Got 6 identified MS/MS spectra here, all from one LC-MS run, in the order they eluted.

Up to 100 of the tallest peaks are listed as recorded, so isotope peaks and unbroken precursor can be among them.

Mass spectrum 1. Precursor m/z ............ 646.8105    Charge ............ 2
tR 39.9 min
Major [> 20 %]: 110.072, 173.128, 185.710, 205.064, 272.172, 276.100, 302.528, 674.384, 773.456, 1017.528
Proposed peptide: M[+15.9949]GADEVVDVSVR, 0.90
Fragment assignments: y6 (674.384); y7 (773.456); y9 (1017.528); b2 (205.064); b3 (276.100)

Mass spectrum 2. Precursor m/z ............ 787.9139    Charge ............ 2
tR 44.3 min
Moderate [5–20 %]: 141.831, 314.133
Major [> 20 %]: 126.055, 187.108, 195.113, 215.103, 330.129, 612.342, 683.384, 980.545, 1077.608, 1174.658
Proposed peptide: DVDAPPPSIAPTPAAR, 0.90
Fragment assignments: y6 (612.342); y7 (683.384); y10 (980.545); y11 (1077.608); y12 (1174.658); b2 (215.103); b3 (330.129); a2 (187.108); int. PP (195.113)

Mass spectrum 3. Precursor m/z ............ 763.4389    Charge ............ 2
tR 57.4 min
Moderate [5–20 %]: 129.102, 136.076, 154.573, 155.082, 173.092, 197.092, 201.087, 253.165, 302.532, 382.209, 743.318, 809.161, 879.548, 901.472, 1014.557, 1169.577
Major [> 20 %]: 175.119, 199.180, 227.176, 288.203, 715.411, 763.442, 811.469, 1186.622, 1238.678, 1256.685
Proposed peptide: IRELIADGALGEIR, 0.90
Fragment assignments: y1 (175.119); y2 (288.203); y7 (715.411); y9 (901.472); y10 (1014.557); y12 (1256.685); b7 (811.469); b12 (1238.678); b2-NH3 (253.165); b3-NH3 (382.209); precursor++ (763.442); int. LI-CO (199.180); int. LI (227.176)

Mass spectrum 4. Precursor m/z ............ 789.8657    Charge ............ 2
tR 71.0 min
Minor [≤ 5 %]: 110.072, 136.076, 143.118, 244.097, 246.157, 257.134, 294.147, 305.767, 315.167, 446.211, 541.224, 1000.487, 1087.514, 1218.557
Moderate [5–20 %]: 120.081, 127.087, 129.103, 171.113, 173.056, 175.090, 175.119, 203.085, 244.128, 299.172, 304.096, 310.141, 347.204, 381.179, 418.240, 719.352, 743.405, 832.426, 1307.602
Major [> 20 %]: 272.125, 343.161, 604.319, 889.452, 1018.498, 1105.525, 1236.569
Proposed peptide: GDVAMSEGLDWATAR, 0.99
Fragment assignments: y1 (175.119); y2 (246.157); y3 (347.204); y4 (418.240); y5 (604.319); y6 (719.352); y7 (832.426); y8 (889.452); y9 (1018.498); y10 (1105.525); y11 (1236.569); y12 (1307.602); b2 (173.056); b3 (272.125); b4 (343.161); y9-H2O (1000.487); y10-H2O (1087.514); y11-H2O (1218.557); a3 (244.128); a4 (315.167); int. VA-CO (143.118); int. VA (171.113); int. AM-CO (175.090); int. AM (203.085)

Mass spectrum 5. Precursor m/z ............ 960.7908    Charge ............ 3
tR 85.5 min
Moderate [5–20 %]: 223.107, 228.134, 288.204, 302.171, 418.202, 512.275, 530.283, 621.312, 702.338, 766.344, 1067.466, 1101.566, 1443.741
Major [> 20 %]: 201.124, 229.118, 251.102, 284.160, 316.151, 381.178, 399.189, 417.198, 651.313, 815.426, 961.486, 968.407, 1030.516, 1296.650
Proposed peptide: TSIDLNSDLGENVADRIVSDDESM[+15.9949]LR, 0.90
Fragment assignments: y2 (288.204); y5 (651.313); y6 (766.344); y8 (968.407); y9 (1067.466); b3 (302.171); b4 (417.198); b5 (530.283); y6-CH4SO (702.338); b3-H2O (284.160); b4-H2O (399.189); b5-H2O (512.275); int. SI (201.124); int. LN (228.134); int. ID (229.118); int. SID (316.151); b4 13C (418.202)

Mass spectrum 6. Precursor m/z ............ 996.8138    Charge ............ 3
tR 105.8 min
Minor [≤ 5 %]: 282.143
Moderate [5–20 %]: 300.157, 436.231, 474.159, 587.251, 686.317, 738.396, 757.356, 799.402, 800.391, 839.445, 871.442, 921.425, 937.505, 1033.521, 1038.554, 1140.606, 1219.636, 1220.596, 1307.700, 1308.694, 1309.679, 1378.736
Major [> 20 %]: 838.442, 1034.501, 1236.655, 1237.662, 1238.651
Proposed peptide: IPSC[+57.0215]ELVAYWGSSC[+57.0215]AAPTTVTSTLFNR, 0.90
Fragment assignments: y3 (436.231); y7 (838.442); y8 (937.505); y9 (1038.554); y11 (1236.655); y12 (1307.700); y13 (1378.736); b5 (587.251); b7 (799.402); y11-NH3 (1219.636); int. PTT-H2O (282.143); int. PTT (300.157); int. PSC[+57.0215]ELV (686.317); y7 13C (839.445); y11 13C (1237.662); y12 13C (1308.694)

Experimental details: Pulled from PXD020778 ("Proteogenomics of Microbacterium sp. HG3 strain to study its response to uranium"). Organism: Microbacterium sp. Peptides were generated by digestion with trypsin. Acquisition instrument: Q Exactive HF.